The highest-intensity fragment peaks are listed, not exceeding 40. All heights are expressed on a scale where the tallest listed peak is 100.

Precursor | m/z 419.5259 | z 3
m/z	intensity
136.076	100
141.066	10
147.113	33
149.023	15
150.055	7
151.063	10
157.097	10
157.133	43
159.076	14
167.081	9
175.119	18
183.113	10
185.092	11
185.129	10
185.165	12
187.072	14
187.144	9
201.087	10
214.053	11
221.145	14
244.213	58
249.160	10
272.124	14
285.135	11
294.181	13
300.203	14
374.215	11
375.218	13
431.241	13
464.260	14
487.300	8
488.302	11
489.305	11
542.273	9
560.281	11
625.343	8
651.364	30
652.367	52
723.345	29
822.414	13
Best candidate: TM[Oxidation]GEVYEHFK
Confidence: 0.98
Error: +1.2 ppm
Intensity explained: 32%
Bond coverage: 6 of 9
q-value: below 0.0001
Measured neutral mass: 1255.556 Da
Order not shown by the fragments: T1-E4
Fragment assignments: 136.076 is immonium Y, 147.113 is y1+, 185.092 is b2-CH4SO+, 294.181 is y2+, 431.241 is y3+, 542.273 is y4-H2O+, 560.281 is y4+, 723.345 is y5+, 822.414 is y6+

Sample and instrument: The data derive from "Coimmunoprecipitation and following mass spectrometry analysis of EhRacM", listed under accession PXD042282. Material from Entamoeba histolytica HM-1:IMSS was analysed. Sample details: strain: HM-1:IMSS; material: trophozoites; genotype: empty vector (pEhEx-HA mock); treatment: DSP crosslinking; medium: BIS medium; extract: anti-HA co-immunoprecipitation eluate. Digestion: trypsin. Spectra were acquired on Orbitrap Fusion Lumos.